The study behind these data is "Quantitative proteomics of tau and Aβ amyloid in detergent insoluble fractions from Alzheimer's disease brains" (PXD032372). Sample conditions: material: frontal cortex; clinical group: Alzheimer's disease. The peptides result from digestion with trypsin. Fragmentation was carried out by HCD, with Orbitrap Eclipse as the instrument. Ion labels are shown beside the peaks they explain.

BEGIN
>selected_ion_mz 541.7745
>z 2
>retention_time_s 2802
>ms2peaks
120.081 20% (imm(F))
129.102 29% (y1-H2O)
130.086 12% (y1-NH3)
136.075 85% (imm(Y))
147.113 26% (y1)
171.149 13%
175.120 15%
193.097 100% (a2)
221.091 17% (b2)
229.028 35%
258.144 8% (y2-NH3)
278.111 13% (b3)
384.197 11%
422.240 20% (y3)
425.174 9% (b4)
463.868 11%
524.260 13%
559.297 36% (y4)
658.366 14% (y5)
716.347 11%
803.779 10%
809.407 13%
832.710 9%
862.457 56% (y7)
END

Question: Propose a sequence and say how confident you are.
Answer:
  GYGFVHFQK 99%

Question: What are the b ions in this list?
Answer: b2, b3 and b4.

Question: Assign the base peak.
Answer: The ion a2 gives the peak at m/z 193.097; it corresponds to the first 2 residues (GY), charge 1+, minus CO.

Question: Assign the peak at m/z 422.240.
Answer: Identity of m/z 422.240: y3 - the last 3 residues (FQK), charge 1+.